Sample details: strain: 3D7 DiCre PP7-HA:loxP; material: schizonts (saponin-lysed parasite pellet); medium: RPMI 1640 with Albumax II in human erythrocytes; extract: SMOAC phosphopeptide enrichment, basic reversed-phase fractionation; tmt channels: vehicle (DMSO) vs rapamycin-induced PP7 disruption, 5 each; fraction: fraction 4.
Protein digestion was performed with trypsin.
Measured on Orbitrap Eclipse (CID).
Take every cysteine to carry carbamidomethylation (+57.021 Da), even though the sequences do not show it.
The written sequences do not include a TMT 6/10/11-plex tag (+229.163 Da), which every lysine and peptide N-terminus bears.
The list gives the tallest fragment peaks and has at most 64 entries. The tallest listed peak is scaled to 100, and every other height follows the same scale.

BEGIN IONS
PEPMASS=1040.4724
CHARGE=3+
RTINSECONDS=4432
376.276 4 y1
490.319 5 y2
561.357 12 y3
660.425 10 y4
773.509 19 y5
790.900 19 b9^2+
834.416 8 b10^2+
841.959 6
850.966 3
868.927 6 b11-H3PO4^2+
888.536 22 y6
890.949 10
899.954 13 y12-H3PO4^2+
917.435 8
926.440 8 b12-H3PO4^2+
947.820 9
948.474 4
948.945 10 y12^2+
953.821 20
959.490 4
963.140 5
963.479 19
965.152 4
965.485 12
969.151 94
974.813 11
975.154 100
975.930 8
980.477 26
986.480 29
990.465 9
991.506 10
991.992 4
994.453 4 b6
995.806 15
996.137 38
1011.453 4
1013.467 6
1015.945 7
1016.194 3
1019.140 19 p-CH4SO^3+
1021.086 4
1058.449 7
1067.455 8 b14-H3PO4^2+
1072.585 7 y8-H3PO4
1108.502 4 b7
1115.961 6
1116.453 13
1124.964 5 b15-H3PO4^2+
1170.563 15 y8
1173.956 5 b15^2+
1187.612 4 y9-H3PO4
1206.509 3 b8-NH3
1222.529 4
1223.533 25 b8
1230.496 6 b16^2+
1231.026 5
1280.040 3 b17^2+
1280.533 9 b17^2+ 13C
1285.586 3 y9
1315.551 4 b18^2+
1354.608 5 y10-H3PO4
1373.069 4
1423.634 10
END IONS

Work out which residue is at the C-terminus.
That is lysine (K).

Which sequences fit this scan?
NM[Oxidation]QNNFNDKSS[Phospho]DS[Phospho]DDIVANK
Posterior probability: 85%
Close rivals: NM[Oxidation]QNNFNDKS[Phospho]SDS[Phospho]DDIVANK (10%)
Too few site-determining ions to place the modification firmly.

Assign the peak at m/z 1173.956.
The peak at m/z 1173.956 belongs to b15^2+, i.e. the first 15 residues (NMQNNFNDKSSDSDD), charge 2+.

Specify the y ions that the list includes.
y1, y2, y3, y4, y5, y6, y8, y9 and y12.